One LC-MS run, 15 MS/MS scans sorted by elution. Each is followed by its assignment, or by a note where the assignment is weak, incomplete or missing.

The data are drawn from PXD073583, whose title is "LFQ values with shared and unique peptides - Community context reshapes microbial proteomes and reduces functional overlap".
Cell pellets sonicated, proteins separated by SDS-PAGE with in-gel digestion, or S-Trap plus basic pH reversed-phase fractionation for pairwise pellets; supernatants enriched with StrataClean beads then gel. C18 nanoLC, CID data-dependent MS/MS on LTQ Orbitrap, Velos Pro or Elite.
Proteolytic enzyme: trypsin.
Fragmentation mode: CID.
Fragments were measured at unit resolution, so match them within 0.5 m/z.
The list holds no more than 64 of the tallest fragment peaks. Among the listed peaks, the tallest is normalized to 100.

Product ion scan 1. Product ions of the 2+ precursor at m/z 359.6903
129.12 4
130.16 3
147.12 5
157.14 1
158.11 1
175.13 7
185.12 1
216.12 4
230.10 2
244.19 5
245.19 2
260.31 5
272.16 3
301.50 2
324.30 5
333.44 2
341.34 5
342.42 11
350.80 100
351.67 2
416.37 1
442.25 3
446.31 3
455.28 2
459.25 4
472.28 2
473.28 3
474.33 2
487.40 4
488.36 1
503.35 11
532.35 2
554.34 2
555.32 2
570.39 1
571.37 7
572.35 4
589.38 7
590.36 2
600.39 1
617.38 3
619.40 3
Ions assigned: -
Candidates: unidentified

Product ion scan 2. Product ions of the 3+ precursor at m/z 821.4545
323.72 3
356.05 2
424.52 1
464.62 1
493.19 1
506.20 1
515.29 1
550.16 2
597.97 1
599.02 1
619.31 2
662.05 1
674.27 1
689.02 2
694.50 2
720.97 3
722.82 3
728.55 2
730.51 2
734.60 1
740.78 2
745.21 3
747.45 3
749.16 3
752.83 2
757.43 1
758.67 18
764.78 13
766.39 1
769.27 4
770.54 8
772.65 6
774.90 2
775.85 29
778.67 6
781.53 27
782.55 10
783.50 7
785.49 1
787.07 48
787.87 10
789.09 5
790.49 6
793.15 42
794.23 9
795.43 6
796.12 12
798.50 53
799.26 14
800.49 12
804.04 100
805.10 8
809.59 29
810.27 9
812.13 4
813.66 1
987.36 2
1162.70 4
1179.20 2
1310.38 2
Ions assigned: -
Candidates: unknown

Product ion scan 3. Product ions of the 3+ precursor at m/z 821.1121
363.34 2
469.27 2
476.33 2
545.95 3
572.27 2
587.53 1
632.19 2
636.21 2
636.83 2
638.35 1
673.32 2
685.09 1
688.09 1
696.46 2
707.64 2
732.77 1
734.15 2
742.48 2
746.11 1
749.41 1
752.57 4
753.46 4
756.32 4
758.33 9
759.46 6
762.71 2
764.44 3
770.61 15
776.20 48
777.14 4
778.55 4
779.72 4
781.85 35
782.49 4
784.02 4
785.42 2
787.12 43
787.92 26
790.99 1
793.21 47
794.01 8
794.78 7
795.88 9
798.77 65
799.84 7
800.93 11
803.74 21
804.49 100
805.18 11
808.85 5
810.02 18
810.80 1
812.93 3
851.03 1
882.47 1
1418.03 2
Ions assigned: -
Candidates: unknown

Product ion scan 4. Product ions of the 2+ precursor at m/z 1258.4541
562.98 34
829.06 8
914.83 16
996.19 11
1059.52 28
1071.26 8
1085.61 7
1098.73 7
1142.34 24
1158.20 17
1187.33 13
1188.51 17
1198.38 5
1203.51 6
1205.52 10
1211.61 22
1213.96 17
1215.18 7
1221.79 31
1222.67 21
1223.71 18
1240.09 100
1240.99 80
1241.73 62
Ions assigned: -
Candidates: not identified

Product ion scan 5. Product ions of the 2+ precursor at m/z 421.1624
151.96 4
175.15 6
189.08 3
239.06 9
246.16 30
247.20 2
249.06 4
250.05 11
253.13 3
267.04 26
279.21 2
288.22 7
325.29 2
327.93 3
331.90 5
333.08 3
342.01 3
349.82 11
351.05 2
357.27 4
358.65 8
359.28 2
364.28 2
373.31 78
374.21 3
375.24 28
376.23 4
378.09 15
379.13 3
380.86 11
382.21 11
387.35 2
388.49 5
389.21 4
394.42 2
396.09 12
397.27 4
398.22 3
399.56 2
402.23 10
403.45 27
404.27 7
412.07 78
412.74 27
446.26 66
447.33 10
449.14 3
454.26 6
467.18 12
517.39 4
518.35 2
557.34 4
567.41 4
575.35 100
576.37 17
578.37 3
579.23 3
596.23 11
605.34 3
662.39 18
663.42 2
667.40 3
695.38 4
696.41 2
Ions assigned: -
Candidates: unidentified

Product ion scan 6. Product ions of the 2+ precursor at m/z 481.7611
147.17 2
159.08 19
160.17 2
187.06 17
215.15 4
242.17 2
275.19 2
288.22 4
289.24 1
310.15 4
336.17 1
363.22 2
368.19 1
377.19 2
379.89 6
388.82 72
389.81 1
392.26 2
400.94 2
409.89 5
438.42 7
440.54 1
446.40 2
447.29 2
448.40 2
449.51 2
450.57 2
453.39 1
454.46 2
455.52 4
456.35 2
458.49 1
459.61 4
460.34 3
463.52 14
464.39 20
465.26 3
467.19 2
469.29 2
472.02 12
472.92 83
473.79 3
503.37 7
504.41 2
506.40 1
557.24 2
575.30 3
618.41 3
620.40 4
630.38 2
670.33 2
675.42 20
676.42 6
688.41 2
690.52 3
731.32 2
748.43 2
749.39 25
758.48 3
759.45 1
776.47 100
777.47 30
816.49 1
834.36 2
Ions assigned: y(7) at 776.47 | precursor-H2O++ at 472.92 | y(7)++ at 388.82 | y(7) isotope at 777.47 | y(6) at 675.42 | a(2) at 159.08 | b(2) at 187.06 | y(8)++ at 438.42 | y(4) at 503.37 | y(6) isotope at 676.42 | b(3) at 288.22 | y(5) at 618.41 | y(7)-H2O at 758.48 | b(5) at 460.34 | b(6) at 575.30 | b(7) at 688.41 | b(6)-H2O at 557.24 | y(2) at 275.19 | y(4) isotope at 504.41
Candidates:
* SVTGDDIKK (very strong, 98%)
Explained intensity: 71% | Cleavages seen: 7 of 8 | From protein: Dynamin family protein (SAMN02745229_01128, A0A1M5WQX2) | Protein positions: 388-396 | Residues whose order the peaks leave open: none

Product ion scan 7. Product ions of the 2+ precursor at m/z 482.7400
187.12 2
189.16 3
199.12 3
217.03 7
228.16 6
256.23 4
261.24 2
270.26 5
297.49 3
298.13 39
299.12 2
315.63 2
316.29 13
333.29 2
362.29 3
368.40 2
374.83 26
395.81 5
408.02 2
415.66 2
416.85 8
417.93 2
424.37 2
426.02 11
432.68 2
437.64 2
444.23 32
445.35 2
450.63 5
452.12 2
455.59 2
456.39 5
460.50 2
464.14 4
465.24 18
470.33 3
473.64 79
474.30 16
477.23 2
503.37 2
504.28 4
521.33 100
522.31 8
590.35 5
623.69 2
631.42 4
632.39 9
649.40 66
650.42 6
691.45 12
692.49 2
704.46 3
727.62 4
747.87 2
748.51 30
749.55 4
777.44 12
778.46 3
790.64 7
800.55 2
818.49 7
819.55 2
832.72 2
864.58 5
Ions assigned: y(4) at 521.33 | precursor-H2O++ at 473.64 | y(5) at 649.40 | b(3)-H2O at 298.13 | b(4) at 444.23 | y(6) at 748.51 | y(6)++ at 374.83 | b(3) at 316.29 | y(5)-NH3 at 632.39 | y(4) isotope at 522.31 | b(7) at 818.49 | y(5) isotope at 650.42 | y(6) isotope at 749.55 | y(4)-NH3 at 504.28 | y(5)-H2O at 631.42 | b(2)-H2O at 199.12 | a(2) at 189.16 | b(6) at 704.46 | b(4) isotope at 445.35 | y(2) at 261.24 | b(7) isotope at 819.55
Candidates:
* DTVQPYNK (strong, 95%)
Explained intensity: 70% | Cleavages seen: 5 of 7 | From protein: Glycogen synthase (glgA, A0A1M5X2V7) | Protein positions: 408-415 | Residues whose order the peaks leave open: D1-T2, P5-Y6

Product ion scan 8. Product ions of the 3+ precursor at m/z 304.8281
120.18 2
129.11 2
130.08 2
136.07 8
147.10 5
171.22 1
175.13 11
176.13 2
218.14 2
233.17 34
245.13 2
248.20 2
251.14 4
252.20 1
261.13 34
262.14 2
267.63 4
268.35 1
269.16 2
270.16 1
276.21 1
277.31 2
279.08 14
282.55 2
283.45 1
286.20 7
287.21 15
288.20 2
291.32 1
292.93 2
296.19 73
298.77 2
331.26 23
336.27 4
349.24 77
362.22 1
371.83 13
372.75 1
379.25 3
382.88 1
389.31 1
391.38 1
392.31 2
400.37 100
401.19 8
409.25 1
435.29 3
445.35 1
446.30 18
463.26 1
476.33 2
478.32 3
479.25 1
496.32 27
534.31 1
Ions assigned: y(7)++ at 400.37 | b(6)-H2O++ at 296.19 | y(2)-NH3 at 287.21 | y(6)++ at 371.83 | y(1) at 175.13 | y(2)-H2O at 286.20 | y(4)++ at 267.63 | y(5)++ at 336.27 | y(3) at 435.29 | b(5) at 478.32 | b(4) at 379.25 | y(3)++ at 218.14 | b(5) isotope at 479.25
Candidates:
* LGAHVMER (strong, 90%)
Explained intensity: 44% | Cleavages seen: 6 of 7 | From protein: 1,4-alpha-glucan branching enzyme (SAMN02745229_00033, A0A1M5PM82) | Protein positions: 127-134 | Residues whose order the peaks leave open: M6-E7

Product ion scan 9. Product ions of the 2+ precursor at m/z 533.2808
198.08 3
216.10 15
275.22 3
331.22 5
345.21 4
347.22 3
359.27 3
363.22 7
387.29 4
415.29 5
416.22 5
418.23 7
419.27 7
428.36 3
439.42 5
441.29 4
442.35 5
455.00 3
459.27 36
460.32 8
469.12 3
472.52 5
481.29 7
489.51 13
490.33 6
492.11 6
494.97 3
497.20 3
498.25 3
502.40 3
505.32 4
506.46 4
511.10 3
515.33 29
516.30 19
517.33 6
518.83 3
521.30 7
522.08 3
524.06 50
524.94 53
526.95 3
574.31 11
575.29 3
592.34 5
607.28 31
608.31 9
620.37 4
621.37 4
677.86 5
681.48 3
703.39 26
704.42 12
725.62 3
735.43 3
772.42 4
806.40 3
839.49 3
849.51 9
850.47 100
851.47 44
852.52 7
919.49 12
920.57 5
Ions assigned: y(7) at 850.47 | precursor-H2O++ at 524.06 | y(7) isotope at 851.47 | y(4) at 459.27 | b(5) at 607.28 | y(6) at 703.39 | b(2) at 216.10 | b(8) at 919.49 | y(6) isotope at 704.42 | y(5) at 574.31 | b(5) isotope at 608.31 | y(4) isotope at 460.32 | b(3) at 363.22 | b(8) isotope at 920.57 | y(3) at 331.22 | y(4)-NH3 at 442.35 | b(3)-H2O at 345.21 | y(4)-H2O at 441.29 | b(6) at 735.43 | y(5) isotope at 575.29 | b(7) at 806.40 | b(2)-H2O at 198.08
Candidates:
* SKFEDQALK (very strong, 99%)
Explained intensity: 59% | Cleavages seen: 7 of 8 | Residues whose order the peaks leave open: S1-K2

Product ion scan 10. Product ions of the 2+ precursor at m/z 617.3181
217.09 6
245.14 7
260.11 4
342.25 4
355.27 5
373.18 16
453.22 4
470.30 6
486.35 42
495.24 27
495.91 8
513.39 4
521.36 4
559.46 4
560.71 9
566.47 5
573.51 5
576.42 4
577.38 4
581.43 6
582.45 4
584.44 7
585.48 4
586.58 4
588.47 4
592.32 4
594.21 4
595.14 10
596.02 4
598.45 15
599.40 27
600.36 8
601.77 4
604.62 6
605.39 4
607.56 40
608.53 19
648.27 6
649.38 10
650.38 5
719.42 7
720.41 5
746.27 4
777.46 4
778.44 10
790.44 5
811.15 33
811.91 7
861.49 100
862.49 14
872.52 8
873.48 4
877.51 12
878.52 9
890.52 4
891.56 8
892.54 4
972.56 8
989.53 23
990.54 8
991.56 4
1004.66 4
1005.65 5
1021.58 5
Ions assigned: y(7) at 861.49 | y(8)-H2O++ at 486.35 | y(8)++ at 495.24 | y(8) at 989.53 | b(3) at 373.18 | y(7) isotope at 862.49 | y(9)++ at 560.71 | y(8) isotope at 990.54 | y(8)-NH3 at 972.56 | b(2) at 245.14 | b(5) at 584.44 | a(2) at 217.09 | b(4) at 470.30 | b(3)-H2O at 355.27 | y(4) at 521.36 | y(2) at 260.11 | b(4)-NH3 at 453.22
Candidates:
* IMQPNENFIK (strong, 95%)
Explained intensity: 44% | Cleavages seen: 7 of 9 | From protein: Transposase DDE domain-containing protein (SAMN02745229_04137, A0A1M6GT88) | Protein positions: 59-68 | Residues whose order the peaks leave open: N7-F8, I9-K10

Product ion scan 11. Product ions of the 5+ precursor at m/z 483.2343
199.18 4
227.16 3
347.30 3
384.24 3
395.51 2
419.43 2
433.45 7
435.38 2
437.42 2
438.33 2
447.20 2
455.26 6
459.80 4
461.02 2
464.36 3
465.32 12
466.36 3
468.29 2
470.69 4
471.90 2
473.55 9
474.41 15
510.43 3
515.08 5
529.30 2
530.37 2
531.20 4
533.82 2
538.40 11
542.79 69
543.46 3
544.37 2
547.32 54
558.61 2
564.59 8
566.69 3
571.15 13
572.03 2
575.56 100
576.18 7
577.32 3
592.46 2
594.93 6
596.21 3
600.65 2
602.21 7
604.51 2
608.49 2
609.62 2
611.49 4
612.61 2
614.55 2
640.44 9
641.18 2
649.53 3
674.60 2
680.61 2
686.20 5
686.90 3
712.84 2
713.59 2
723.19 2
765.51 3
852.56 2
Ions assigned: -
Candidates: not identified

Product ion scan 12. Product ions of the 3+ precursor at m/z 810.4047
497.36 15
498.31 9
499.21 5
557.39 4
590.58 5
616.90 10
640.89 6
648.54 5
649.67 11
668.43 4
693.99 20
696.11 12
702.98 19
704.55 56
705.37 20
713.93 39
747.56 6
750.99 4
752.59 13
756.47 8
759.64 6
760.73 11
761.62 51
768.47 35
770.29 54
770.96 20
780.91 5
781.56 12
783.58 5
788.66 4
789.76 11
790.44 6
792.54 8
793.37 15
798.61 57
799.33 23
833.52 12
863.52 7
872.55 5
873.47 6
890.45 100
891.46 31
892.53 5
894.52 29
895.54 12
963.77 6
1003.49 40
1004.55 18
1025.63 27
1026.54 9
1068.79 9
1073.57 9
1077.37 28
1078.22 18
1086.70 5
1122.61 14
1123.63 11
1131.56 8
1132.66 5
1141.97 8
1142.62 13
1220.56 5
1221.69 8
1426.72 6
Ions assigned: -
Candidates: not identified

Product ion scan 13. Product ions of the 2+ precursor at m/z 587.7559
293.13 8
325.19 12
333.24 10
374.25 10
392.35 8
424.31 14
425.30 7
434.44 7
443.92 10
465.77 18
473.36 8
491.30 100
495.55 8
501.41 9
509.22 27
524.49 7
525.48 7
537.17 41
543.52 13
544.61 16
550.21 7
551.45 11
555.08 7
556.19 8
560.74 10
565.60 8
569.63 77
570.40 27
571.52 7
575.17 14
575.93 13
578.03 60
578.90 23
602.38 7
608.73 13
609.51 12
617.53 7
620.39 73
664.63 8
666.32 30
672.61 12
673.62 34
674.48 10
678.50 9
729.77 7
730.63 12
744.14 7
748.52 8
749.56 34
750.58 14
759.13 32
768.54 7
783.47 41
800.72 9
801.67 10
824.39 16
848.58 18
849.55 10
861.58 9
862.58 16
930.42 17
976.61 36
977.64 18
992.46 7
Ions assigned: y(4) at 491.30 | y(5) at 620.39 | y(6) at 783.47 | b(4)-H2O at 537.17 | b(5)-H2O at 666.32 | y(7)++ at 465.77 | y(7) at 930.42 | b(7)-H2O at 824.39 | b(3)-H2O at 374.25 | y(2) at 333.24 | y(4)-H2O at 473.36 | b(4) at 555.08 | y(5)-H2O at 602.38 | y(3) at 434.44
Candidates:
* EDFYEGTWK (strong, 95%)
Explained intensity: 33% | Cleavages seen: 6 of 8 | From protein: Glycosyl transferases group 1 (SAMN02745229_01370, A0A1M5XWP5) | Protein positions: 225-233 | Residues whose order the peaks leave open: E1-D2, W8-K9

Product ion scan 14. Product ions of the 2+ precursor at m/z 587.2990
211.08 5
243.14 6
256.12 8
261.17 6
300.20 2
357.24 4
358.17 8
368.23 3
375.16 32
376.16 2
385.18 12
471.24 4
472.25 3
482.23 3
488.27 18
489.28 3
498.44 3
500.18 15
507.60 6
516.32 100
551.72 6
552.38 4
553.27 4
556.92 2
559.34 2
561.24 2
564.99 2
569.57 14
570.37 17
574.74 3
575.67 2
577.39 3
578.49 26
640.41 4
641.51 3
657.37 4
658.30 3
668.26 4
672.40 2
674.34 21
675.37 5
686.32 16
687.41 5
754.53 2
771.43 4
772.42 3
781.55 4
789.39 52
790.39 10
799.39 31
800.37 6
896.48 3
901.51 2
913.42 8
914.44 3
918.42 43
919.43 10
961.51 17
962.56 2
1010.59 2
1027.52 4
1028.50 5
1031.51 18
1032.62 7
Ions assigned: -
Candidates: unidentified

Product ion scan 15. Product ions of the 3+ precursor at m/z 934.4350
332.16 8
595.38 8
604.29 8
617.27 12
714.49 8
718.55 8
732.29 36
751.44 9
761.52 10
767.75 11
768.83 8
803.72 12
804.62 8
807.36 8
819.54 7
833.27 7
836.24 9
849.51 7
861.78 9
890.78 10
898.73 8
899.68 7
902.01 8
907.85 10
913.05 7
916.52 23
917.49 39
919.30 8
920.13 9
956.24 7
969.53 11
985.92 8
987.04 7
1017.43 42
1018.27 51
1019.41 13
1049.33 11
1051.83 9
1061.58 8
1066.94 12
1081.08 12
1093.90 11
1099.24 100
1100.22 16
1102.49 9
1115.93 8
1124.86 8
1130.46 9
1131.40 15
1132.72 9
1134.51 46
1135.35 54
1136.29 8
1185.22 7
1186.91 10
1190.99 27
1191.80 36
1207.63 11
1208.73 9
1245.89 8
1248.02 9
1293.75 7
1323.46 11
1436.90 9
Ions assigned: -
Candidates: none found